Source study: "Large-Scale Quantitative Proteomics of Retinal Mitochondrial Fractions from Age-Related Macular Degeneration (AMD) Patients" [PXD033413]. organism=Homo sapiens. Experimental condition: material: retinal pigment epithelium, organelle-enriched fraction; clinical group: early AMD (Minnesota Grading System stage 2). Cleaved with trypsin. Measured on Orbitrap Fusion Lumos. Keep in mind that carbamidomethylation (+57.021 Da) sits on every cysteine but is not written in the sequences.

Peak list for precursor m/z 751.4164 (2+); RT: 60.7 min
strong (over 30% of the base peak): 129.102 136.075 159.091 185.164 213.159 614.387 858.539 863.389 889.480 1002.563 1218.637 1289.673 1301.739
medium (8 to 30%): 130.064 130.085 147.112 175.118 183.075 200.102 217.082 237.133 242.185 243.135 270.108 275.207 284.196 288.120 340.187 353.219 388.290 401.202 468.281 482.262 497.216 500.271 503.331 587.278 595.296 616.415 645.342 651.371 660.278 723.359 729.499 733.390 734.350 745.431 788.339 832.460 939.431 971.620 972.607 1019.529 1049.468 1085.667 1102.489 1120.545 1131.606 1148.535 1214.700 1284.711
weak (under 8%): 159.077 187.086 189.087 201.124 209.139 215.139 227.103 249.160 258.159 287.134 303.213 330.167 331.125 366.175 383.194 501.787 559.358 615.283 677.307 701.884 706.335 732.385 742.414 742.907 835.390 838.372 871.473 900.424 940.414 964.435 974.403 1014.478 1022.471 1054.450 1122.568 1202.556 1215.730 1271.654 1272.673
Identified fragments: 129.102 y1-H2O; 130.085 y1-NH3; 147.112 y1; 159.077 int AS; 185.164 a2; 189.087 int SE-CO; 213.159 b2; 215.139 int EL-CO; 217.082 int SE; 227.103 int PE; 242.185 int LK; 243.135 int EL; 270.108 int ASE-H2O; 275.207 y2; 284.196 b3; 288.120 int ASE; 330.167 int SEL; 340.187 int PEL; 353.219 b4-H2O; 388.290 y3; 401.202 int IASE; 468.281 int PELK; 482.262 b5-H2O; 500.271 b5; 501.787 y9^2; 614.387 y5; 645.342 y12^2; 701.884 y13^2; 742.414 precursor-H2O^2; 742.907 precursor-NH3^2; 745.431 y6; 832.460 y7; 871.473 y8-H2O; 889.480 y8; 1002.563 y9; 1131.606 y10; 1218.637 y11; 1271.654 y12-H2O; 1289.673 y12
Proposed peptides:
  VIASELGSMPELKK, probability 0.99
Modified residues: none; Molecular formula: C66H116N16O21S; Theoretical neutral mass: 1500.8222 Da; Precursor error: -2.6 ppm; Backbone bonds with an ion: 12 of 13; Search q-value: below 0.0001; Taxon: Homo sapiens; Neutral mass: 1500.818 Da
Another precursor seems to contribute: AQSENLELLSLKR (2+, m/z 750.92): 175.118 y1; 200.102 b2; 287.134 b3; 303.213 y2; 503.331 y4; 616.415 y5; 729.499 y6; 858.539 y7; 971.620 y8; 1085.667 y9; 1214.700 y10; 1301.739 y11